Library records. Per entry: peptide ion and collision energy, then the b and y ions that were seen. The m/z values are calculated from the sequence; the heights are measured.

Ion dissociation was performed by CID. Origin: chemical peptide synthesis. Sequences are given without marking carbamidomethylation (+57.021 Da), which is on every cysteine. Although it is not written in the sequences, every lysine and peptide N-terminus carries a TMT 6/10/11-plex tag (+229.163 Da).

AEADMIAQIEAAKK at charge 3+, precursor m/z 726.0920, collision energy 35
301.207,"22" b1
367.270,"8" y2(2+)
376.276,"76" y1
402.789,"18" y3(2+)
430.250,"37" b2
438.308,"56" y4(2+)
501.287,"10" b3
502.829,"22" y5(2+)
559.371,"28" y6(2+)
616.314,"100" b4
623.400,"20" y7(2+)
658.919,"41" y8(2+)
715.461,"19" y9(2+)
733.534,"27" y2
747.354,"73" b5
780.981,"96" y10(2+)
804.571,"35" y3
838.495,"22" y11(2+)
860.439,"57" b6
874.013,"45" y12(2+)
875.608,"64" y4
901.000,"38" b13(2+)
931.476,"42" b7
938.534,"28" y13(2+)
1004.650,"55" y5
1059.534,"38" b8
1117.734,"21" y6
1172.618,"10" b9
1245.793,"6" y7
1301.661,"14" b10
1316.830,"10" y8
1372.698,"4" b11
1429.914,"1" y9
1443.735,"4" b12

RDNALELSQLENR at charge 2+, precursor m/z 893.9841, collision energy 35
289.162,"19" y2
386.271,"16" b1
430.235,"3" y7(2+)
464.756,"3" b6(2+)
501.298,"39" b2
521.298,"3" b7(2+)
531.289,"10" y4
564.814,"6" b8(2+)
615.341,"19" b3
628.843,"19" b9(2+)
643.839,"3" y11(2+)
659.347,"6" y5
685.385,"16" b10(2+)
686.378,"16" b4
701.352,"3" y12(2+)
746.379,"19" y6
749.907,"23" b11(2+)
799.462,"26" b5
806.928,"45" b12(2+)
859.463,"100" y7
928.505,"71" b6
988.506,"10" y8
1041.589,"19" b7
1101.590,"16" y9
1128.621,"6" b8
1172.627,"23" y10
1256.680,"10" b9
1286.670,"81" y11
1369.764,"10" b10
1401.697,"42" y12
1498.806,"52" b11
1612.849,"32" b12

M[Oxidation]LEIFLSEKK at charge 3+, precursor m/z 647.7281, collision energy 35
367.270,"100" y2(2+)
783.454,"100" b9(2+)
862.576,"100" y3

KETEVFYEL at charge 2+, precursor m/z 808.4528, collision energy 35
424.208,"1" y3
473.784,"15" b4(2+)
523.318,"26" b5(2+)
571.276,"2" y4
587.428,"3" b1
596.853,"62" b6(2+)
678.384,"68" b7(2+)
716.471,"3" b2
742.906,"100" b8(2+)
799.387,"16" y6
817.518,"1" b3
900.435,"2" y7
946.561,"6" b4
1045.629,"7" b5
1192.698,"6" b6
1355.761,"3" b7

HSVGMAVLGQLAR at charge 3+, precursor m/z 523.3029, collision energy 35
175.119,"3" y1
246.156,"6" y2
305.679,"1" b4(2+)
329.206,"4" y6(2+)
359.240,"4" y3
371.199,"4" b5(2+)
378.740,"2" y7(2+)
406.718,"37" b6(2+)
414.259,"2" y8(2+)
456.252,"58" b7(2+)
487.299,"8" y4
508.289,"4" y10(2+)
512.794,"100" b8(2+)
541.305,"12" b9(2+)
544.320,"68" y5
605.334,"6" b10(2+)
610.351,"1" b4
657.404,"28" y6
661.876,"24" b11(2+)
697.395,"15" b12(2+)
741.392,"2" b5
756.473,"7" y7
812.429,"3" b6
827.510,"2" y8
911.497,"4" b7

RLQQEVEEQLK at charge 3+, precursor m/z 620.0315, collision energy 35
314.211,"4" b3(2+)
376.276,"93" y1
378.240,"11" b4(2+)
386.271,"6" b1
442.761,"94" b5(2+)
489.360,"61" y2
492.295,"41" b6(2+)
499.355,"4" b2
556.817,"72" b7(2+)
627.414,"7" b3
685.367,"100" b9(2+)
741.909,"52" b10(2+)
746.461,"39" y4
755.473,"4" b4
875.504,"28" y5
884.515,"9" b5
974.572,"13" y6
983.584,"7" b6
1112.626,"9" b7
1241.669,"6" b8
1369.727,"2" b9

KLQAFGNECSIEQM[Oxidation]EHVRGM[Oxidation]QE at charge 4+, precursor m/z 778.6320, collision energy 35
414.789,"17" b3(2+)
450.308,"33" b4(2+)
501.227,"17" y8(2+)
523.842,"33" b5(2+)
609.374,"50" b7(2+)
636.277,"50" y5
673.895,"67" b8(2+)
700.512,"17" b2
735.345,"100" y6
738.307,"17" y18(3+)
753.911,"100" b9(2+)
759.837,"50" y12(2+)
793.061,"50" b16(3+)
797.427,"100" b10(2+)
826.084,"50" b17(3+)
853.969,"67" b11(2+)
872.404,"33" y7
878.117,"67" b18(3+)
897.125,"17" b19(3+)
899.608,"17" b4
918.490,"50" b12(2+)
946.136,"33" b20(3+)
982.519,"50" b13(2+)
1001.447,"33" y8
1120.558,"33" b15(2+)

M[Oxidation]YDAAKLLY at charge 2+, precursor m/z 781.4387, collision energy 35
377.206,"7" b1
511.808,"1" y7(2+)
540.269,"5" b2
577.818,"23" b6(2+)
593.339,"1" y8(2+)
634.360,"67" b7(2+)
655.296,"47" b3
690.902,"91" b8(2+)
726.333,"13" b4
765.507,"9" y4
797.370,"3" b5
836.544,"9" y5
907.581,"100" y6
1022.608,"10" y7
1154.628,"1" b6
1185.672,"18" y8

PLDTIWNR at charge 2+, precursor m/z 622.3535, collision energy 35
289.162,"3" y2
440.307,"7" b2
459.246,"2" y7(2+)
475.241,"5" y3
555.334,"100" b3
588.325,"8" y4
656.382,"12" b4
689.373,"100" y5
769.466,"28" b5
804.400,"9" y6
917.484,"4" y7
955.545,"9" b6
1069.588,"14" b7

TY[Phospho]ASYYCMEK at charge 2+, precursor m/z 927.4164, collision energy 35
331.218,"6" b1
376.276,"33" y1
505.318,"12" y2
574.248,"6" b2
636.359,"12" y3
645.285,"12" b3
732.317,"6" b4
796.389,"30" y4
895.380,"100" b5
959.453,"27" y5
1058.443,"15" b6
1122.516,"15" y6
1209.548,"24" y7
1218.474,"6" b7
1280.585,"9" y8
1349.515,"6" b8
1478.557,"21" b9
1523.615,"6" y9

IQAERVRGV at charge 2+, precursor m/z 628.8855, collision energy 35
331.209,"6" y3
343.254,"16" b1
414.250,"4" b5(2+)
430.277,"11" y4
457.762,"3" y8(2+)
463.785,"3" b6(2+)
471.313,"14" b2
541.835,"100" b7(2+)
542.350,"66" b3
570.346,"91" b8(2+)
586.378,"54" y5
671.393,"68" b4
715.421,"3" y6
786.458,"9" y7
827.494,"10" b5
914.517,"10" y8
926.562,"5" b6
1082.663,"9" b7

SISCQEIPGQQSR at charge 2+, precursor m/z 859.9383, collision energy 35
317.202,"7" b1
390.210,"1" y3
430.286,"8" b2
517.318,"8" b3
518.268,"3" y4
575.290,"3" y5
672.342,"100" y6
677.349,"7" b4
785.426,"33" y7
805.408,"10" b5
914.469,"8" y8
934.450,"64" b6
1042.528,"9" y9
1047.534,"81" b7
1201.608,"2" b9
1202.558,"9" y10
1289.590,"20" y11
1329.667,"3" b10
1402.674,"9" y12
1457.726,"2" b11
1544.758,"3" b12